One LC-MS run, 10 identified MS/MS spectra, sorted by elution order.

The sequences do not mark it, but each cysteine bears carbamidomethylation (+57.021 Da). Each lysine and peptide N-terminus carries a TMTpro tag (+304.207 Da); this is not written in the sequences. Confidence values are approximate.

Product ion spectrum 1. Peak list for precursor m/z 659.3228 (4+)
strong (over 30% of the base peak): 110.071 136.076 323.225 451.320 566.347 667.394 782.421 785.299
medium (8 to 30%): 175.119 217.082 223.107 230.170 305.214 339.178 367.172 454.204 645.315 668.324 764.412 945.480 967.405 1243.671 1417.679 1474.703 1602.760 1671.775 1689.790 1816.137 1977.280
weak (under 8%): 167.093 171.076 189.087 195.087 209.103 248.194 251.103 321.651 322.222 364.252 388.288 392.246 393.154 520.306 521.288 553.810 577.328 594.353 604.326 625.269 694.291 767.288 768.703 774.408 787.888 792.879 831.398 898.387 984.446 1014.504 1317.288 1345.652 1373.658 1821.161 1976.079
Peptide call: ATGHSGGGCISQGQSYDTDK
Reliability: 0.90
Close rivals: none found
Labelled peaks: 110.071 imm H; 136.076 imm Y; 167.093 int(GH-CO); 189.087 int(DT-CO); 195.087 int(GH); 217.082 int(DT); 223.107 int(SY-CO); 251.103 int(SY); 305.214 cleaved tag; 451.320 y1; 566.347 y2; 645.315 b11^2; 667.394 y3; 764.412 y4-H2O; 782.421 y4; 792.879 b14-H2O^2; 945.480 y5; 984.446 b17^2; 1014.504 y6-H2O; 1345.652 y9; 1417.679 b12; 1474.703 b13; 1602.760 b14; 1671.775 b15-H2O; 1689.790 b15

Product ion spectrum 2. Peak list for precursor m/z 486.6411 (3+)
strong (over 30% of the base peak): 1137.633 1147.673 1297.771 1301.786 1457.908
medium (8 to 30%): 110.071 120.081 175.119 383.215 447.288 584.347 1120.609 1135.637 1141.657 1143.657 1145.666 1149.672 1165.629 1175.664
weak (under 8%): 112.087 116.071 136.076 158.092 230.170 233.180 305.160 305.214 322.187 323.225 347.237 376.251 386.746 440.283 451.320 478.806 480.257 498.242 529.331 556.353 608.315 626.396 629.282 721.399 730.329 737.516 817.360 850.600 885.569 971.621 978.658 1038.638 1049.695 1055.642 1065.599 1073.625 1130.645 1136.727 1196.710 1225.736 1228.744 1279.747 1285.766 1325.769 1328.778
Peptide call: KAGLASFR
Reliability: 0.90
Close rivals: none found
Labelled peaks: 112.087 imm R-NH3; 120.081 imm F; 158.092 y1-NH3; 175.119 y1; 305.160 y2-NH3; 305.214 cleaved tag; 322.187 y2; 480.257 y4; 721.399 y7; 737.516 b1; 978.658 b4; 1049.695 b5; 1136.727 b6; 1457.908 p

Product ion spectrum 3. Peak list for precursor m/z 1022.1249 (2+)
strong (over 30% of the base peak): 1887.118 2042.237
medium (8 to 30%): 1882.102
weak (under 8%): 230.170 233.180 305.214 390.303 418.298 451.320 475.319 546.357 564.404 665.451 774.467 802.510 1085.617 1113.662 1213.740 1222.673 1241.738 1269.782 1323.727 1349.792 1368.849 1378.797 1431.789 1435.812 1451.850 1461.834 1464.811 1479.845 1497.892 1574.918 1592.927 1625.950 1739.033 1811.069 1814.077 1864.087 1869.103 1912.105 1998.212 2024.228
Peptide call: LGASPLHVDLATLK
Reliability: 0.90
Close rivals: none found
Labelled peaks: 305.214 cleaved tag; 390.303 a1; 418.298 b1; 451.320 y1; 475.319 b2; 546.357 b3; 564.404 y2; 665.451 y3; 1378.797 b11; 1451.850 a12; 1461.834 b12-H2O; 1479.845 b12; 1497.892 y11; 1574.918 b13-H2O; 1592.927 b13; 1625.950 y13

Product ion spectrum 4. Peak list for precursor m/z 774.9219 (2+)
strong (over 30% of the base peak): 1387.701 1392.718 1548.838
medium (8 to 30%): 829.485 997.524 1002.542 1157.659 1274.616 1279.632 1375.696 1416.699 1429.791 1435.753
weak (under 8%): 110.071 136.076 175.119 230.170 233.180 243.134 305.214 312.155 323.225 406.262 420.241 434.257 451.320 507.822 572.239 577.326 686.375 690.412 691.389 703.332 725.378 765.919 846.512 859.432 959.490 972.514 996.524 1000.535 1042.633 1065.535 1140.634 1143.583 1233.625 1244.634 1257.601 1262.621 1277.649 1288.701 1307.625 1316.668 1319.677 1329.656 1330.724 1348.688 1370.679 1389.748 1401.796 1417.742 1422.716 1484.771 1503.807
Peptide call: TGNIRPVDMEI
Reliability: 0.90
Close rivals: none found
Labelled peaks: 243.134 y2-H2O; 305.214 cleaved tag; 406.262 b1; 577.326 b3; 690.412 b4; 703.332 y6; 765.919 p-H2O^2; 829.485 b5-NH3; 846.512 b5; 859.432 y7; 972.514 y8; 1042.633 b7; 1140.634 b8-NH3; 1143.583 y10; 1157.659 b8; 1288.701 b9; 1389.748 a10; 1417.742 b10; 1548.838 p

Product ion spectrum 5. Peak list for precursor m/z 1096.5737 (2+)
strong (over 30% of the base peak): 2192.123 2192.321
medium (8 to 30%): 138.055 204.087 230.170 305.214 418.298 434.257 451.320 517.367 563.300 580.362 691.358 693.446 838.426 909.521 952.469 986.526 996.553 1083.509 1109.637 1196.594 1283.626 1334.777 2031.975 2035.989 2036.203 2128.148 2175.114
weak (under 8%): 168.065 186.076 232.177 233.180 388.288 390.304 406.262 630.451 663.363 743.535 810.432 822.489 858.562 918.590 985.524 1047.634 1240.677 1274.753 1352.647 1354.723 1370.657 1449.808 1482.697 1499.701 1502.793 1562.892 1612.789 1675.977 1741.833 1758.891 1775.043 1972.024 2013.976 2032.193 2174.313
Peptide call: EEQFNMLSSELEK
Reliability: 0.99
Close rivals: none found
Labelled peaks: 305.214 cleaved tag; 406.262 a1; 434.257 b1; 451.320 y1; 563.300 b2; 580.362 y2; 663.363 a3; 691.358 b3; 693.446 y3; 810.432 a4; 822.489 y4; 838.426 b4; 909.521 y5; 952.469 b5; 996.553 y6; 1083.509 b6; 1109.637 y7; 1196.594 b7; 1240.677 y8; 1283.626 b8; 1352.647 b9-H2O; 1354.723 y9; 1370.657 b9; 1499.701 b10; 1612.789 b11; 1741.833 b12; 1758.891 y12

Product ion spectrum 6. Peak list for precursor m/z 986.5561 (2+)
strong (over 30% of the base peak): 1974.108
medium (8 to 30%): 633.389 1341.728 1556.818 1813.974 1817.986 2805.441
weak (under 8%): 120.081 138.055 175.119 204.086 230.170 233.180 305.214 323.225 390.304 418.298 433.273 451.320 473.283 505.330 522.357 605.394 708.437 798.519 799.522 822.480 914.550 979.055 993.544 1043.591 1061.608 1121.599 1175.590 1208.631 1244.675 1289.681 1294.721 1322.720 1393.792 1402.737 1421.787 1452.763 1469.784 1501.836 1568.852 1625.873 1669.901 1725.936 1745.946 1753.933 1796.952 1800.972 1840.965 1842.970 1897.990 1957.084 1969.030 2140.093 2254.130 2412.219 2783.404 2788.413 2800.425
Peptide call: LSQPAEEDLIVGLQR
Reliability: 0.90
Close rivals: none found
Labelled peaks: 175.119 y1; 305.214 cleaved tag; 390.304 a1; 418.298 b1; 473.283 y4; 505.330 b2; 605.394 a3; 633.389 b3; 798.519 y7

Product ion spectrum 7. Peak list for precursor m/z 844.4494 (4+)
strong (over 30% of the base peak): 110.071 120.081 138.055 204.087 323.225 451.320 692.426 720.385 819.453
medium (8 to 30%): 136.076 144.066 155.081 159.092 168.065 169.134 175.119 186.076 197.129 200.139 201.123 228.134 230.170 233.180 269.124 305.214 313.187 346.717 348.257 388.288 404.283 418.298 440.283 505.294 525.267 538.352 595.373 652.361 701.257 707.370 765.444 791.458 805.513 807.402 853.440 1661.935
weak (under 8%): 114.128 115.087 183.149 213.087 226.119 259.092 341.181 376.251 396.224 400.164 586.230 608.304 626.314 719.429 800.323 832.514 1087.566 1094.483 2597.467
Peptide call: VNSDVPGNMADDVPVAQETVQVIPGSK
Reliability: 0.90
Close rivals: none found
Labelled peaks: 269.124 int(PGN); 305.214 cleaved tag; 346.717 y4^2; 396.224 int(PVAQ); 400.164 int(PGNM); 404.283 b1; 451.320 y1; 525.267 int(PVAQE); 538.352 y2; 586.230 int(PGNMAD); 595.373 y3; 626.314 int(PVAQET); 692.426 y4; 720.385 b4; 791.458 a5; 805.513 y5; 819.453 b5; 1087.566 b8

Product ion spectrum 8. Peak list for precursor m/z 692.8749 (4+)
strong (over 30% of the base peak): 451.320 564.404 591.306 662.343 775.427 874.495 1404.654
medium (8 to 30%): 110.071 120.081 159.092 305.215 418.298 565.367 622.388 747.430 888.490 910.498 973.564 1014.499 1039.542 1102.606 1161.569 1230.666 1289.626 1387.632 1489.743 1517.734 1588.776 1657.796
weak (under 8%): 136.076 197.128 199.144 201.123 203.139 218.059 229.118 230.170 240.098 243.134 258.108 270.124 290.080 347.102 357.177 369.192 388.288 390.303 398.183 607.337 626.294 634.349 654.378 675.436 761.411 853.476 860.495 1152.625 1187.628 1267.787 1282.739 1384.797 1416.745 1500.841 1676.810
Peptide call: GNDAIVVEQWTVIEGCEIK
Reliability: 0.99
Close rivals: none found
Labelled peaks: 159.092 imm W; 199.144 int(VV); 201.123 int(TV); 218.059 int(GC); 229.118 int(VE); 240.098 int(EQ-H2O); 243.134 int(IE); 258.108 int(EQ); 290.080 int(CE); 305.215 cleaved tag; 347.102 int(EGC); 357.177 int(VEQ); 451.320 y1; 564.404 y2; 591.306 b3; 634.349 a4; 662.343 b4; 675.436 y3-H2O; 747.430 a5; 775.427 b5; 853.476 y4; 874.495 b6; 910.498 y5; 973.564 b7; 1039.542 y6; 1102.606 b8; 1152.625 y7; 1230.666 b9; 1416.745 b10

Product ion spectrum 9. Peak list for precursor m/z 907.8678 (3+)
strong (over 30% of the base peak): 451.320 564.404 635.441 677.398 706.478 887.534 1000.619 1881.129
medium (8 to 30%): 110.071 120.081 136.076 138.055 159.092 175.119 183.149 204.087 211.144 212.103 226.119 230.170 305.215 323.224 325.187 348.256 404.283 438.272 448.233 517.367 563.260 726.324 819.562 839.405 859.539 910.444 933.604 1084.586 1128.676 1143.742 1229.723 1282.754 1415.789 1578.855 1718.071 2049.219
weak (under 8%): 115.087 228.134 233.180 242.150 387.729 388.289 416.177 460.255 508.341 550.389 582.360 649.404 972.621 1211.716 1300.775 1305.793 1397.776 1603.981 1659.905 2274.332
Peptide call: VLCPIIQTADYPINLAAIK
Reliability: 0.99
Close rivals: none found
Labelled peaks: 136.076 imm Y; 183.149 int(PI-CO); 211.144 int(PI); 228.134 int(IN); 242.150 int(IQ); 305.215 cleaved tag; 325.187 int(PIN); 404.283 b1; 416.177 int(QTAD); 438.272 int(PINL); 451.320 y1; 517.367 b2; 564.404 y2; 635.441 y3; 649.404 a3; 677.398 b3; 706.478 y4; 819.562 y5; 859.539 a5; 887.534 b5; 933.604 y6; 972.621 a6; 1000.619 b6; 1128.676 b7; 1143.742 y8; 1211.716 b8-H2O; 1229.723 b8; 1282.754 b9-H2O; 1397.776 b10-H2O; 1415.789 b10; 1578.855 b11

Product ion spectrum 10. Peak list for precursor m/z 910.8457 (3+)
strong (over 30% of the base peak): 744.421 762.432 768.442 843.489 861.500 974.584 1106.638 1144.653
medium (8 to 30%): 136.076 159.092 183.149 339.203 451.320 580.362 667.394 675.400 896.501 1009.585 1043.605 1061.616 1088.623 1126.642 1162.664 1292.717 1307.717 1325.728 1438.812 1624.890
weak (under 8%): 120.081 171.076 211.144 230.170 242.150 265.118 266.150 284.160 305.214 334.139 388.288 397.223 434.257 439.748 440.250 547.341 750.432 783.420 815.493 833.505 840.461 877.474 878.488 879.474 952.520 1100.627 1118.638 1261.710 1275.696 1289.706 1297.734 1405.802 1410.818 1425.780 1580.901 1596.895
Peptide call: ELQSVLSTYLWPLQTSEK
Reliability: 0.99
Close rivals: none found
Labelled peaks: 136.076 imm Y; 159.092 imm W; 183.149 int(PL-CO); 211.144 int(PL); 242.150 int(LQ); 265.118 int(TY); 305.214 cleaved tag; 339.203 int(PLQ); 397.223 int(LWP); 434.257 b1; 439.748 y5-H2O^2; 440.250 int(PLQT); 451.320 y1; 547.341 b2; 580.362 y2; 667.394 y3; 675.400 b3; 744.421 b4-H2O; 750.432 y4-H2O; 762.432 b4; 768.442 y4; 833.505 a5; 843.489 b5-H2O; 861.500 b5; 878.488 y5-H2O; 879.474 y5-NH3; 896.501 y5; 974.584 b6; 1009.585 y6; 1043.605 b7-H2O; 1061.616 b7; 1088.623 y7-H2O; 1106.638 y7; 1144.653 b8-H2O; 1162.664 b8; 1275.696 y8-NH3; 1292.717 y8; 1297.734 a9; 1307.717 b9-H2O; 1325.728 b9; 1405.802 y9; 1410.818 a10; 1438.812 b10; 1596.895 a11; 1624.890 b11

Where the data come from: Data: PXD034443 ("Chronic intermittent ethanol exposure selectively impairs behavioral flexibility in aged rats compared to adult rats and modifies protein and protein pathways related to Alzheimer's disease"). The sample comes from Rattus norvegicus. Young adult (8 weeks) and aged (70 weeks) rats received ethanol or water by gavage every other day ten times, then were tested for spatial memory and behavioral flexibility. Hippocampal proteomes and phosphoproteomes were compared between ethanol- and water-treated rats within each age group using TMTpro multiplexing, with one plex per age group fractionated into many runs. Sample conditions: material: hippocampus; time: young adult (8 weeks old at start); tmt mix: ethanol gavage and water gavage rats; fraction: 19. Protease used: trypsin. Mass spectrometer used: Q Exactive HF.